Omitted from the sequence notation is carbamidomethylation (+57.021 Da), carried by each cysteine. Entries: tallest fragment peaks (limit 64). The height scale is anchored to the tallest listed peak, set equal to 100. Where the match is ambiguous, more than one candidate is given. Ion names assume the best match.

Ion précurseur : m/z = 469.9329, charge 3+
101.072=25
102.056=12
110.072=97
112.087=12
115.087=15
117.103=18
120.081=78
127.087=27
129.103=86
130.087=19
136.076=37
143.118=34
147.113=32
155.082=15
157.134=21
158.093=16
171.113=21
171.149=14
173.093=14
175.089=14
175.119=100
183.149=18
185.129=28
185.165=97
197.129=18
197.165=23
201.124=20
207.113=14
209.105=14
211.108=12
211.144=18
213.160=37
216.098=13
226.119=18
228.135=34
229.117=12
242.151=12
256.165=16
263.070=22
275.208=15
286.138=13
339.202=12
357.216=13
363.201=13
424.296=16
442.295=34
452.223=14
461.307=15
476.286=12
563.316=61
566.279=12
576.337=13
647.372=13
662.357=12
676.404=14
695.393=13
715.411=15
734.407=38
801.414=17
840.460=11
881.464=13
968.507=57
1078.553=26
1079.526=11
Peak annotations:
ion	m/z
y1 +K	147.113
y2 +K	275.208
y4 +SV	461.307
y5 +D	576.337
y6 +A	647.372
y7 +S	734.407
y9 +SF	968.507
b2 +LV	213.160
y1-H2O	129.103
y1-NH3	130.087
y10-H2O	1078.553
a2	185.165
immonium Q	101.072
immonium F	120.081
Leading candidate: LVVQSFSADSVKK (secure)
Mods: none | Formula: C63H106N16O20 | Precursor mass error: -0.0 ppm | Bonds covered: 8 of 12 | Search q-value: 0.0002 | Source protein: Glycerophosphoryl diester phosphodiesterase (ugpQ4, A0ABY3ZA53) | Protein positions: 183-195 | Measured neutral mass: 1406.777 Da | Order not fixed by the main ion series: L1-V2, V3-Q4, S5-F6, S10-V11

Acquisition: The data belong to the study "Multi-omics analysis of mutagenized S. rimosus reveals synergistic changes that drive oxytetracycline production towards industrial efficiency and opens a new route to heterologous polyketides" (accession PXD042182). The sample is from Streptomyces rimosus subsp. rimosus. The sample: material: cells. Proteins were digested with trypsin. The data come from Q Exactive HF. Charge deconvolution was applied to those fragments whose charge was readable.